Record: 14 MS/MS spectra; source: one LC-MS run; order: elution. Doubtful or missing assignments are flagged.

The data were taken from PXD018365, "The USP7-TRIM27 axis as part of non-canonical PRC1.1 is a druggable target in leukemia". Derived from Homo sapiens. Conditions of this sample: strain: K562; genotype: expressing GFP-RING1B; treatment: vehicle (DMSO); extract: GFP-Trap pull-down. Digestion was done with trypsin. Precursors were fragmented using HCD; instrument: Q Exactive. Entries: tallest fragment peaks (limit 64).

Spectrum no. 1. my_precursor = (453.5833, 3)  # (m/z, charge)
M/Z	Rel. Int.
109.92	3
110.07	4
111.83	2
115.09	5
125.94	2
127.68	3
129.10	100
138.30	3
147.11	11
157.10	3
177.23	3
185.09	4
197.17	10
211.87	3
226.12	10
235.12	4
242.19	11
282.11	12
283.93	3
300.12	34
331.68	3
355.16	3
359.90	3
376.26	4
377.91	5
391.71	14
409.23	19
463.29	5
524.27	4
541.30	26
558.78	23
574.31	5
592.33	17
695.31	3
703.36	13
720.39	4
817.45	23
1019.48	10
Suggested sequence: KLPSDPQESTKK isolated at M+1
Certainty: 99%
Theoretical neutral mass: 1356.7249 Da
Source protein: BCL-6 corepressor-like protein 1 (BCORL1, Q5H9F3)
Matched peaks:
129.10	y1-H2O
147.11	y1
157.10	int(PS-CO)
185.09	int(PS)
226.12	int(PQ)
242.19	b2
282.11	int(PSD-H2O)
300.12	int(PSD)
355.16	int(PQE)
376.26	y3
409.23	y7^2+
463.29	y4
524.27	b5-NH3
541.30	b5
558.78	y10^2+
574.31	y5-H2O
592.33	y5
703.36	y6-NH3
720.39	y6
817.45	y7

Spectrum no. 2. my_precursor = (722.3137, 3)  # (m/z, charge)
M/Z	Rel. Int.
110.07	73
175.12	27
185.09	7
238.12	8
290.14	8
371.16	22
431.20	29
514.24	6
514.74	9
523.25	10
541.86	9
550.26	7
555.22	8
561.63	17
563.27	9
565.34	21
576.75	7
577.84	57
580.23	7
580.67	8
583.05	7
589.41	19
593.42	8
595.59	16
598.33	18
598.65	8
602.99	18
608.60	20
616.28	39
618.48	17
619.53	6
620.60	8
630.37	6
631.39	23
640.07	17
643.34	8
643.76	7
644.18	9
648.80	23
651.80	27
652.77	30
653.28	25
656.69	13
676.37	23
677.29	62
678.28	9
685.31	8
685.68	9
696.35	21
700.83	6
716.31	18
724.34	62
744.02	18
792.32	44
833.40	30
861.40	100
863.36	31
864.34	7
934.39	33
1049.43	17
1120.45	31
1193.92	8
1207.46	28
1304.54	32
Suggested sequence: RDFYAAHPSADAAN(deam)GSNEDR
Certainty: 98%
Theoretical neutral mass: 2163.9206 Da
Source protein: Polycomb complex protein BMI-1 (BMI1, P35226)
Matched peaks:
110.07	immonium H
175.12	y1
185.09	int(PS)
290.14	y2
371.16	int(PSAD)
431.20	b7^2+
514.24	b9-H2O^2+
514.74	b9-NH3^2+
523.25	b9^2+
550.26	b10-NH3^2+
616.28	b11^2+
643.76	y13-H2O^2+
651.80	b12^2+
652.77	y13^2+
677.29	y6
696.35	a6
716.31	parent-H2O^3+
724.34	b6
792.32	y7
833.40	a7
861.40	b7
863.36	y8
934.39	y9
1049.43	y10
1120.45	y11
1207.46	y12
1304.54	y13

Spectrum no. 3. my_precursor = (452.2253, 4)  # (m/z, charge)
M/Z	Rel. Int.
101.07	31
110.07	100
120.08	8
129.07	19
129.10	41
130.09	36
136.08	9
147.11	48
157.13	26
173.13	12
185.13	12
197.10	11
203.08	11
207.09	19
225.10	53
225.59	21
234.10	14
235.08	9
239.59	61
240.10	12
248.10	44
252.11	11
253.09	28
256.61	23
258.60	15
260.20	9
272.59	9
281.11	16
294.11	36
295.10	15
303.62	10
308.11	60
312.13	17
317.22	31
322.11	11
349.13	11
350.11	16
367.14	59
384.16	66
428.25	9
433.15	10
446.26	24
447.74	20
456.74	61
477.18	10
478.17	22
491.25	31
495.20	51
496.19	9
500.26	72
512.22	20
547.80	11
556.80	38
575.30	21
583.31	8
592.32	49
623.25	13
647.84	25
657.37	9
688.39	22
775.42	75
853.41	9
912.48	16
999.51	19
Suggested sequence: HN(deam)NQQALSHSIEEGLK
Certainty: 75%
Other candidates: HNN(deam)QQALSHSIEEGLK 20%
These differ only in where the modification sits.
Source protein: E3 ubiquitin-protein ligase RING2 (RNF2, Q99496)
Matched peaks (top candidate):
101.07	immonium Q
110.07	immonium H
129.10	y1-H2O
130.09	y1-NH3
147.11	y1
157.13	int(AL-CO)
185.13	int(AL)
225.10	a2
235.08	b2-H2O
239.59	b4-NH3^2+
248.10	b4^2+
253.09	b2
260.20	y2
303.62	b5-NH3^2+
312.13	b5^2+
317.22	y3
349.13	b3-H2O
350.11	b3-NH3
367.14	b3
428.25	y4-H2O
446.26	y4
447.74	y8-H2O^2+
456.74	y8^2+
477.18	b4-H2O
478.17	b4-NH3
491.25	y9-H2O^2+
495.20	b4
500.26	y9^2+
547.80	y10-H2O^2+
556.80	y10^2+
575.30	y5
583.31	y11-H2O^2+
592.32	y11^2+
623.25	b5
647.84	y12-NH3^2+
688.39	y6
775.42	y7
912.48	y8
999.51	y9

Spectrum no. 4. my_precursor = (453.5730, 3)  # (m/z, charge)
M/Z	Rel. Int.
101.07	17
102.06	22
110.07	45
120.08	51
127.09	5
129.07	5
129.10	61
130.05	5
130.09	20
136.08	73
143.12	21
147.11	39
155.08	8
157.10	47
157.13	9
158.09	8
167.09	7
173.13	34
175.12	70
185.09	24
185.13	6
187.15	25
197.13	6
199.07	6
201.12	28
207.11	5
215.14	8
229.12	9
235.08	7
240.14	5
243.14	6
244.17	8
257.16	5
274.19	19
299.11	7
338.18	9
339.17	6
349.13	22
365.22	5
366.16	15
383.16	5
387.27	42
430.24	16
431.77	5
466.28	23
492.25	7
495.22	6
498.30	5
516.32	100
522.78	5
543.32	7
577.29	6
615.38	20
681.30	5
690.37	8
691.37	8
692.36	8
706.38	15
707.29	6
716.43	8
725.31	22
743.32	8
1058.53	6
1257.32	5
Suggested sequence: SPPGSSETVELVR isolated at M+1
Certainty: 99%
Theoretical neutral mass: 1356.6885 Da
Source protein: BCL-6 corepressor-like protein 1 (BCORL1, Q5H9F3)
Matched peaks:
102.06	immonium E
157.10	a2
158.09	y1-NH3
175.12	y1
185.09	b2
257.16	y2-NH3
274.19	y2
339.17	b4
387.27	y3
495.22	b6-H2O
498.30	y4-H2O
516.32	y4
615.38	y5
716.43	y6
725.31	b8-H2O
743.32	b8
1058.53	y10-H2O

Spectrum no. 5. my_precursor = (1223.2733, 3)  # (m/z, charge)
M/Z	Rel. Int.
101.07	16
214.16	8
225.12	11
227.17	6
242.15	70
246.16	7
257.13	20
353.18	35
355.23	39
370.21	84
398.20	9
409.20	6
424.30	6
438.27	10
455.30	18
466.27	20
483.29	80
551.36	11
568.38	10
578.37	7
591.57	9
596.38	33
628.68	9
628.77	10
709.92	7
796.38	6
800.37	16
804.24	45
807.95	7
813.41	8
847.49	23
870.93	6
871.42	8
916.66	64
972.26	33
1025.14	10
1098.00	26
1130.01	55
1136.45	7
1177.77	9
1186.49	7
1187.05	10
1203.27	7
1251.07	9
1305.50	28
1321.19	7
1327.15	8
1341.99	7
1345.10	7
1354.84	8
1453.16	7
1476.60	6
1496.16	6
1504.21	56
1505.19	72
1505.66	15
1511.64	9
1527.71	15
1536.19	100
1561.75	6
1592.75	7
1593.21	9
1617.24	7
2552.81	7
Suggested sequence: LQQLLPASQSTQLPC(cam)SSSPQETTQSRPM(ox)PPEAR isolated at M+1
Certainty: 60%
Matched peaks:
101.07	immonium Q
214.16	a2
225.12	b2-NH3
227.17	int(LL)
242.15	b2
246.16	y2
257.13	int(QQ)
353.18	b3-NH3
355.23	int(QLL)
370.21	b3
455.30	a4
466.27	b4-NH3
483.29	b4
568.38	a5
578.37	b5-H2O
596.38	b5
870.93	y15^2+
871.42	y15^2+ M+1
1130.01	y20^2+
1527.71	y28-NH3^2+
1592.75	y29^2+

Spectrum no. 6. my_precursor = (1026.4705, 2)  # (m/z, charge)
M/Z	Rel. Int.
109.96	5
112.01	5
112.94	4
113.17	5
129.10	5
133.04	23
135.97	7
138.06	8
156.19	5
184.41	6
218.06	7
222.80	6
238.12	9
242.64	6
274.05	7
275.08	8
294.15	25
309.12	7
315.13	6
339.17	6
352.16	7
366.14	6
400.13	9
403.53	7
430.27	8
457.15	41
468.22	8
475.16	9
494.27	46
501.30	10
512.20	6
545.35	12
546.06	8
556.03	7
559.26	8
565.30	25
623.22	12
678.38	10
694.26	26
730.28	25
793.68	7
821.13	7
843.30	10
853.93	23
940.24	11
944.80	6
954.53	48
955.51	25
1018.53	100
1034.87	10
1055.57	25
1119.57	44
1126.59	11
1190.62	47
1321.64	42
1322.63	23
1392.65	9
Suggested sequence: EAC(cam)GGPSAMATPENLASLM(ox)K isolated at M+1
Certainty: 90%
Theoretical neutral mass: 2049.9169 Da
Source protein: Chromobox protein homolog 2 (CBX2, Q14781)
Matched peaks:
129.10	y1-H2O
133.04	immonium C(cam)
218.06	int(C(cam)G)
275.08	int(C(cam)GG)
294.15	y2
400.13	b4-H2O
430.27	y4-CH4SO
457.15	b5-H2O
475.16	b5
494.27	y4
501.30	y5-CH4SO
559.26	int(PSAMAT)
565.30	y5
678.38	y6
730.28	b8
843.30	b9-H2O
954.53	y9-CH4SO
1018.53	y9
1119.57	y10
1190.62	y11
1321.64	y12

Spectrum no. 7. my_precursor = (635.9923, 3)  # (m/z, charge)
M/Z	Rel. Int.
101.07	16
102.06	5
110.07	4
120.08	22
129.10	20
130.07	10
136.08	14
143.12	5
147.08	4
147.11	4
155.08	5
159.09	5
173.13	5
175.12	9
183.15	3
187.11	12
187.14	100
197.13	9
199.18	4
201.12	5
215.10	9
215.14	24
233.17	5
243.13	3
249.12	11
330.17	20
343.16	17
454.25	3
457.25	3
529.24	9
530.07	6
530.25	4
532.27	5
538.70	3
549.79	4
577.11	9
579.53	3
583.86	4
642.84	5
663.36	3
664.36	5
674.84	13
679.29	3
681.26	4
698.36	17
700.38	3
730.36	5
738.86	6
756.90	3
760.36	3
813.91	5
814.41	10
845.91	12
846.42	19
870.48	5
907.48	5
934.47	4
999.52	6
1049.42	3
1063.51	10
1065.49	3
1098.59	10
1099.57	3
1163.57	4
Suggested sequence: TLDVQWVEGLKDAQM(ox)R isolated at M+1
Certainty: 80%
Matched peaks:
101.07	immonium Q
102.06	immonium E
159.09	immonium W
175.12	y1
187.14	a2
197.13	b2-H2O
215.14	b2
330.17	b3
457.25	y4-CH4SO
529.24	int(DVQW)
532.27	y9^2+
642.84	y11-CH4SO^2+
674.84	y11^2+
730.36	y12-NH3^2+
738.86	y12^2+
813.91	y14-CH4SO^2+
814.41	y14-CH4SO^2+ M+1
845.91	y14^2+
870.48	y8-CH4SO
934.47	y8
999.52	y9-CH4SO
1063.51	y9
1098.59	y10-CH4SO

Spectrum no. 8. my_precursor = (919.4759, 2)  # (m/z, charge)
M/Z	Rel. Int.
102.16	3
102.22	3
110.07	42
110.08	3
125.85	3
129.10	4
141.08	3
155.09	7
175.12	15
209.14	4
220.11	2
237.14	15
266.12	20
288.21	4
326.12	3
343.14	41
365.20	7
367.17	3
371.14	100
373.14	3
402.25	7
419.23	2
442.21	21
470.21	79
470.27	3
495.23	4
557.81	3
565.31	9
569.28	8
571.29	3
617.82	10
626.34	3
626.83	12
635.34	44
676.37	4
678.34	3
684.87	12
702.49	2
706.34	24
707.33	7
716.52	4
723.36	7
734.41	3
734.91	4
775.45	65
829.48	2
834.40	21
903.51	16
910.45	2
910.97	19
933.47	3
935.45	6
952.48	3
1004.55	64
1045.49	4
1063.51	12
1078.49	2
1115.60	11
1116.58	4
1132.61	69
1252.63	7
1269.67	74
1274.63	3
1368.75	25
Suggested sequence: C(cam)N(-nh3)IVVHQTQPLYNIR
Certainty: 75%
Matched peaks:
110.07	immonium H
175.12	y1
209.14	int(VH-CO)
237.14	int(VH)
266.12	int(HQ)
288.21	y2
343.14	a3
365.20	int(VHQ)
367.17	int(HQT)
371.14	b3
402.25	y3
442.21	a4
470.21	b4
495.23	int(HQTQ)
557.81	y9-H2O^2+
565.31	y4
569.28	b5
626.34	y10-H2O^2+
626.83	y10-NH3^2+
635.34	y10^2+
676.37	y11-NH3^2+
678.34	a6
684.87	y11^2+
706.34	b6
734.41	y12^2+
734.91	y12^2+ M+1
775.45	y6
834.40	b7
903.51	y7
910.97	parent-NH3^2+
935.45	b8
1004.55	y8
1045.49	b9-H2O
1063.51	b9
1115.60	y9-NH3
1132.61	y9
1252.63	y10-NH3
1269.67	y10
1368.75	y11

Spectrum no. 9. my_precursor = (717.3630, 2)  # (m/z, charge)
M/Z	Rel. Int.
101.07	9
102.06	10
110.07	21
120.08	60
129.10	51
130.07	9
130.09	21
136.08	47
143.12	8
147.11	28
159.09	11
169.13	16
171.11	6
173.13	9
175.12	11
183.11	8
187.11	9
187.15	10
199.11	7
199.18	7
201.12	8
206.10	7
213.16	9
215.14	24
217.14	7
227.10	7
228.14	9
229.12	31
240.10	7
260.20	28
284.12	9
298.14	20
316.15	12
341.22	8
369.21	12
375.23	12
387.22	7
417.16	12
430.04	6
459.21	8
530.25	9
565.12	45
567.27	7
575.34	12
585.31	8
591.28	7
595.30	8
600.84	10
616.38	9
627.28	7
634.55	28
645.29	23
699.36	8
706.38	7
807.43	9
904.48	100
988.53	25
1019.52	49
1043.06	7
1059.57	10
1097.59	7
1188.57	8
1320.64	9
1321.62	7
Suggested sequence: LN(deam)SVDPTMSIDLK
Certainty: 99%
Theoretical neutral mass: 1432.7119 Da
Source protein: MAX gene-associated protein (MGA, Q8IWI9)
Matched peaks:
129.10	y1-H2O
130.09	y1-NH3
147.11	y1
201.12	a2
229.12	b2
260.20	y2
298.14	b3-H2O
316.15	b3
375.23	y3
417.16	int(N(deam)SVD)
530.25	b5
575.34	y5
706.38	y6
807.43	y7
904.48	y8
1019.52	y9
1320.64	y12

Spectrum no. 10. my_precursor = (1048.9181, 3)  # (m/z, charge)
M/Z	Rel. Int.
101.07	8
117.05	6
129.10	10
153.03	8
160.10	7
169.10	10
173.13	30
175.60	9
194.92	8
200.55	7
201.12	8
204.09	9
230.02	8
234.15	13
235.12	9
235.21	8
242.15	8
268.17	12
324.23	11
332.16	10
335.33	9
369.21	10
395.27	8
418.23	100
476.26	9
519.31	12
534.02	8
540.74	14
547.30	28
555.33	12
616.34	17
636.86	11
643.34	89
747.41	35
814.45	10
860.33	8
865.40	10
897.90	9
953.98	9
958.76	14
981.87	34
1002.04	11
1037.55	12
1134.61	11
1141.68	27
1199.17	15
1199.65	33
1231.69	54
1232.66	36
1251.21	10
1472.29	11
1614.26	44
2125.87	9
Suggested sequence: TVPAVAAHPLIAPAYAQLQPHQLLPQPSSK isolated at M+1
Certainty: 90%
Theoretical neutral mass: 3142.7291 Da
Source protein: Polyhomeotic-like protein 2 (PHC2, Q8IXK0)
Matched peaks:
101.07	immonium Q
129.10	y1-H2O
169.10	int(PA)
173.13	a2
201.12	b2
234.15	y2
235.12	int(HP)
268.17	int(VPA)
324.23	int(PLI)
332.16	int(PAY)
369.21	b4
395.27	int(PLIA)
418.23	y4
476.26	int(LQPH)
547.30	int(PAVAAH)
616.34	y11^2+
643.34	y6
747.41	b8
1002.04	y18^2+
1037.55	y19^2+
1134.61	y10
1141.68	b12
1199.17	y22^2+
1231.69	y11
1251.21	b24^2+
1472.29	y28^2+

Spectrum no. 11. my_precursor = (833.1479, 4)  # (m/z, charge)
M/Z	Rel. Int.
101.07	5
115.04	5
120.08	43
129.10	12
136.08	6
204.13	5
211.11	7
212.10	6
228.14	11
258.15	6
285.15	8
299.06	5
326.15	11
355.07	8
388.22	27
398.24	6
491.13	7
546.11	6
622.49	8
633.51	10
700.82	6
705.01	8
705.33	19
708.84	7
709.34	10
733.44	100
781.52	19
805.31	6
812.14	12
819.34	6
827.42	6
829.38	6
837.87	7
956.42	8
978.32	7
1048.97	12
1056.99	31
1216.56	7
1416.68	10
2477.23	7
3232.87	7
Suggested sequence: VQGISDSPN(deam)GFLPNNLEEPAC(cam)LENSEKPSGK isolated at M+1
Certainty: 85%
Theoretical neutral mass: 3327.5565 Da
Source protein: BCL-6 corepressor-like protein 1 (BCORL1, Q5H9F3)
Matched peaks:
101.07	immonium Q
120.08	immonium F
129.10	y1-H2O
204.13	y2
211.11	b2-NH3
228.14	b2
285.15	b3
326.15	int(PNN)
388.22	y4
398.24	b4
705.01	y19^3+
708.84	y13^2+
709.34	y13^2+ M+1
829.38	y15-NH3^2+
837.87	y15^2+
956.42	b10
1056.99	y19^2+
1416.68	y13

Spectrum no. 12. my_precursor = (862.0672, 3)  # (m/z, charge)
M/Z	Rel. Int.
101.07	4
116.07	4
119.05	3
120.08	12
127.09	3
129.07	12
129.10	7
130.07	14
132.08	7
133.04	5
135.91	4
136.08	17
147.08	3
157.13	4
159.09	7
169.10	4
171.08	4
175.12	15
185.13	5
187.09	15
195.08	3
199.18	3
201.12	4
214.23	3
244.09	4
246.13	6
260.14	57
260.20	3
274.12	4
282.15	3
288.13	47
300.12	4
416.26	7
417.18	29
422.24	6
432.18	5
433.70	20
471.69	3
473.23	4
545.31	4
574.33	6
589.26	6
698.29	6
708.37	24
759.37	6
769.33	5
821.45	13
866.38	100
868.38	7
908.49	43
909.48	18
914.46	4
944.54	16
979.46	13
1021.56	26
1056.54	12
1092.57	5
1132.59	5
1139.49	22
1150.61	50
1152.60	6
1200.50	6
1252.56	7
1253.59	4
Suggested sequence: ALQM(ox)EGLQEDSILC(cam)LPAAYC(cam)ER isolated at M+1
Certainty: 80%
Other candidates: ALQM(ox)EGLQ(deam)EDSILC(cam)LPAAYC(cam)ER 10%
The 1 Da shift has two readings: isotope or deamidation.
Source protein: BCL-6 corepressor (BCOR, Q6W2J9)
Matched peaks (top candidate):
101.07	immonium Q
133.04	immonium C(cam)
136.08	immonium Y
157.13	a2
175.12	y1
185.13	b2
433.70	y7^2+
589.26	b5
698.29	y5
759.37	b7
769.33	y6
866.38	y7
979.46	y8
1139.49	y9
1252.56	y10

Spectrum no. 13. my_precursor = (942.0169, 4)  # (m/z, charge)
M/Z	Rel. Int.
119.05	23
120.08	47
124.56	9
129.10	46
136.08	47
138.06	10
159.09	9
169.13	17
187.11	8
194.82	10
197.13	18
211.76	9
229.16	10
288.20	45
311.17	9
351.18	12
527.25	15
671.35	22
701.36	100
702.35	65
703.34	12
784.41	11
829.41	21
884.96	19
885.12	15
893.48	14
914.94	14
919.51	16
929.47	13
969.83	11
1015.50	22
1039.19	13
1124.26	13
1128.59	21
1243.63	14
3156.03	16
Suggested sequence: IAAKPYEEQVNPVLLTLSPQTGTLALSVQPSGGDIR isolated at M+2
Certainty: 60%
Matched peaks:
136.08	immonium Y
288.20	y2
311.17	int(VNP)
351.18	y7^2+
701.36	y7
829.41	y8
1015.50	y10
1128.59	y11
1243.63	b11

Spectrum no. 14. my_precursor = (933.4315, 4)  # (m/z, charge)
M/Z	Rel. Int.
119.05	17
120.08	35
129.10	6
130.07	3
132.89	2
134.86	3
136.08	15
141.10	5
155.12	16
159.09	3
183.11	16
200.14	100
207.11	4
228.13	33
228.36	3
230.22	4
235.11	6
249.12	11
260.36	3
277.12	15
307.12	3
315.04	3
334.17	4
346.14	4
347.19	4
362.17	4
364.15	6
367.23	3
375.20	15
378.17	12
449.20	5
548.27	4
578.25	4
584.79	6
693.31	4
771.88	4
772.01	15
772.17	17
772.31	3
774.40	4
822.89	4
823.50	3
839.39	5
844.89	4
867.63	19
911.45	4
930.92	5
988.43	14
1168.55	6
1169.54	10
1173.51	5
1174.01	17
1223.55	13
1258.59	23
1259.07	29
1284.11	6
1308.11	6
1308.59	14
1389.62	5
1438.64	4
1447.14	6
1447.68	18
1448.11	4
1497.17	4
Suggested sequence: NIFESFVDYVAVEQ(deam)LDGDNKYDAGEHGLQEAEK
Certainty: 80%
Other candidates: NIFESFVDYVAVEQLDGDNKYDAGEHGLQEAEK isolated at M+1 5%
The 1 Da shift has two readings: isotope or deamidation.
Source protein: Ubiquitin carboxyl-terminal hydrolase 7 (USP7, Q93009)
Matched peaks (top candidate):
120.08	immonium F
129.10	y1-H2O
130.07	y2-NH3^2+
136.08	immonium Y
200.14	a2
228.13	b2
277.12	int(FE)
334.17	int(SFV)
346.14	int(FES-H2O)
347.19	y3
362.17	int(FVD)
364.15	int(FES)
375.20	b3
378.17	int(VDY)
449.20	int(SFVD)
584.79	y11^2+
774.40	y7
844.89	y15^2+
911.45	y8
930.92	y17^2+
988.43	y18^2+
1168.55	y11
1174.01	y21^2+
1223.55	y22^2+
1259.07	y23^2+
1308.59	y24^2+
1438.64	y26-H2O^2+
1447.68	y26^2+
1497.17	y27^2+